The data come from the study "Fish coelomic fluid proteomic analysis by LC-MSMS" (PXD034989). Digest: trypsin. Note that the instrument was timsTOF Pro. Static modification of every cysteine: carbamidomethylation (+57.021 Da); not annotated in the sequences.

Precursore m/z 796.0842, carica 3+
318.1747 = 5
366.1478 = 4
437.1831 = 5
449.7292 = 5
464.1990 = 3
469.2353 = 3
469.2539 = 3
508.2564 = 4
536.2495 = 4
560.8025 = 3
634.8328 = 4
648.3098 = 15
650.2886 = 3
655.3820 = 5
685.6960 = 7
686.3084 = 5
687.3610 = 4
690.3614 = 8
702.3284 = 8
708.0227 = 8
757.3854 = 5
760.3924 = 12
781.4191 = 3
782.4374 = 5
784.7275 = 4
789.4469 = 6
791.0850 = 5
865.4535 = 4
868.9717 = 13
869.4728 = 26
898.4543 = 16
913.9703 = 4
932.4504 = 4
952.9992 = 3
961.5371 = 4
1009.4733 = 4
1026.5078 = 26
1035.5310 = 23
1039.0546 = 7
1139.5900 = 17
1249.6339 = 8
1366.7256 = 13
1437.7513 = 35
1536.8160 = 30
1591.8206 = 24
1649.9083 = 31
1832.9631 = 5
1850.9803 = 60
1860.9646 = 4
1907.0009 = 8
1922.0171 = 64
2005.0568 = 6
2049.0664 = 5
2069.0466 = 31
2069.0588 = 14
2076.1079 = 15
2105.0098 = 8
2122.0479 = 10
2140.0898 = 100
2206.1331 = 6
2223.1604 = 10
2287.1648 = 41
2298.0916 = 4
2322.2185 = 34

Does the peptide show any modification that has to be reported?
Yes, the peptide carries oxidation on M4.

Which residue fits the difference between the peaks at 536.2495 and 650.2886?
The step is 114.0391; asparagine (N) has residue mass 114.0429 and matches it.

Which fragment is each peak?
y_5+ 648.3098, y_7+ +HI 898.4543, y_7++ 449.7292, y_8+ +Q 1026.5078, y_9+ +I 1139.5900, y_11+ +VQ 1366.7256, y_12+ +A 1437.7513, y_13+ +V 1536.8160, y_14+ +L 1649.9083, y_15++ +S 868.9717, y_16+ +N 1850.9803, y_17+ +A 1922.0171, y_18+ +M[Oxidation] 2069.0588, y_19+ +A 2140.0898, y_20+ +F 2287.1648, b_3+ +VFA 318.1747, b_5+ +M[Oxidation]A 536.2495, b_6+ +N 650.2886, y_8-NH3+ 1009.4733, y_10-H2O+ 1249.6339, y_13-NH3++ 760.3924, y_16-H2O+ 1832.9631, y_17-NH3++ 952.9992, y_18-CH4SO+ 2005.0568, y_19-H2O+ 2122.0479, y_20-CH4SO+ 2223.1604, b_9-NH3+ 932.4504, a_5+ 508.2564, internal-FAM[Oxidation] 366.1478, internal-FAM[Oxidation]A 437.1831, y_15++ isotope 869.4728

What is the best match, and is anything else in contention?
1. VFAM[Oxidation]ANSLVAVQIQHICEAIR - almost certain, 99%